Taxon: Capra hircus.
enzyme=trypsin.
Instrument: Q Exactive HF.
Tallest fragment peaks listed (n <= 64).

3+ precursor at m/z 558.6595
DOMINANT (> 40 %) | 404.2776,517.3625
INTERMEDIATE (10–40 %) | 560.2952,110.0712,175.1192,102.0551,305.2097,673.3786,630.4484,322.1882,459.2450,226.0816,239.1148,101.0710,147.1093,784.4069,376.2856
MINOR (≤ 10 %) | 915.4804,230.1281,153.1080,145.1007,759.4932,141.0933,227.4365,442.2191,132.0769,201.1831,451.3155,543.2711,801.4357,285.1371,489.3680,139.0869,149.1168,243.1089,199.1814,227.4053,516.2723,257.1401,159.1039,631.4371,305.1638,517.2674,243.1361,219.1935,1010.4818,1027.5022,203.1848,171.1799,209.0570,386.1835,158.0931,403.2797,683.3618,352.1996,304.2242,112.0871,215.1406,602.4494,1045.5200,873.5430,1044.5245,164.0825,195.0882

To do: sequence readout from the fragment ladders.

For precursor m/z 558.6595 and charge 3+: neutral mass 1672.957 Da.

Reading from the C-terminal end, the y series starts at water plus a proton (19.018):
y1 175.1192: +156.1014 = R
y2 322.1882: +147.0690 = F
y3 459.2450: +137.0568 = H
y4 560.2952: +101.0502 = T
y5 673.3786: +113.0834 = L/I
y6 801.4357: +128.0571 = Q
y7 915.4804: +114.0447 = N
y8 1044.5245: +129.0441 = E
Last y ion to MH+: 629.44 = a gap that this step does not resolve

b ladder as read from the N-terminus, with a proton (1.007) as the base:
b1 404.2776: +403.2703 = V with the terminal +304.21
b2 517.3625: +113.0849 = L/I
b3 630.4484: +113.0859 = L/I
b4 759.4932: +129.0448 = E
b5 873.5430: +114.0498 = N

Assigned peptide [iTRAQ8plex]-VLLENQITHFR, theoretical mass 1672.957 Da. The ladders do not distinguish L from I.

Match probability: 99%
Peak assignments:
101.0710,Imm-Q
102.0551,Imm-E
110.0712,Imm-H
112.0871,Imm-R-NH3
158.0931,y1-NH3
175.1192,y1
215.1406,int. IT
230.1281,y3^2
239.1148,int. TH
243.1089,int. NQ
243.1361,int. LE
257.1401,int. HF-CO
285.1371,int. HF
305.1638,y2-NH3
322.1882,y2
352.1996,int. ITH
376.2856,a1
386.1835,int. THF
404.2776,b1
442.2191,y3-NH3
459.2450,y3
489.3680,a2
517.3625,b2
543.2711,y4-NH3
560.2952,y4
602.4494,a3
630.4484,b3
673.3786,y5
759.4932,b4
784.4069,y6-NH3
801.4357,y6
873.5430,b5
915.4804,y7
1027.5022,y8-NH3
1044.5245,y8
1045.5200,y8+i